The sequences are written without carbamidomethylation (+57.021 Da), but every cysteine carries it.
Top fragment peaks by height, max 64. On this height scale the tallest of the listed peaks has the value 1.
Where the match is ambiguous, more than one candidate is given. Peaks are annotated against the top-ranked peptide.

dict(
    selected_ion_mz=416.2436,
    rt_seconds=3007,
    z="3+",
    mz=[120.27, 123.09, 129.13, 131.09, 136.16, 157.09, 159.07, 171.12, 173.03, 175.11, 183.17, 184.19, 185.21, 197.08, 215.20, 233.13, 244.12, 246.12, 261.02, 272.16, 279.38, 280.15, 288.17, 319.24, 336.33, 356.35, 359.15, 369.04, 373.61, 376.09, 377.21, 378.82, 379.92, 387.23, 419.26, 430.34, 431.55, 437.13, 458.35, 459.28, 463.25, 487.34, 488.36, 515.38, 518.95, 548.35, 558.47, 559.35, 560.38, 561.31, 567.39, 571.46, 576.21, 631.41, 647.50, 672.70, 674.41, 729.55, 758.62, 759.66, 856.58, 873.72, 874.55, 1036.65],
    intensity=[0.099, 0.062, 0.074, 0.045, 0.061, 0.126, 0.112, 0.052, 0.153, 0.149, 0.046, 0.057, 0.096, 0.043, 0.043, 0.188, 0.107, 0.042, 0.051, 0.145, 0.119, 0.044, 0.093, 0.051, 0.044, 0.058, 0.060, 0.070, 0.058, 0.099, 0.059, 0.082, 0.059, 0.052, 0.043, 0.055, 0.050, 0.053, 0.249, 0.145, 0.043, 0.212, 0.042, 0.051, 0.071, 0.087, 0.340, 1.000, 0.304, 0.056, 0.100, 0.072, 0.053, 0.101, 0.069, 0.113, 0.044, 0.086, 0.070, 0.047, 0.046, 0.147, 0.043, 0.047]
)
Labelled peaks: {"487.34": "y4", "244.12": "y4++", "558.47": "y5 +A", "758.62": "y7 +SL", "873.72": "y8 +D", "1036.65": "y9 +Y", "518.95": "y9++", "567.39": "y10++ +P", "378.82": "y10+++", "576.21": "b5", "129.13": "y1-H2O", "356.35": "b3-H2O", "183.17": "a2", "136.16": "imm Y", "488.36": "y4 isotope", "874.55": "y8 isotope"}
Proposed sequence: LPYDSLAALRK
Assignment confidence: confident
Modifications: none
Calculated monoisotopic mass: 1245.7081 Da
Error: +0.7 ppm
Explained intensity: 24%
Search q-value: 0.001
Protein match: NADH-quinone oxidoreductase (KEC54_06145, A0AAX3WHX7)
Protein positions: 603-613
Protein's organism: Methylorubrum extorquens
Observed mass: 1245.709 Da
Order taken from the database: A8-K11

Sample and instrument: Sample source (organism): Methylorubrum extorquens PA1. The sample: strain: PA1; material: bacterial cells. Digestion of the proteins employed trypsin. Instrument and fragmentation method: Orbitrap Fusion, HCD. Low-resolution MS/MS; allow 0.5 m/z on fragment masses.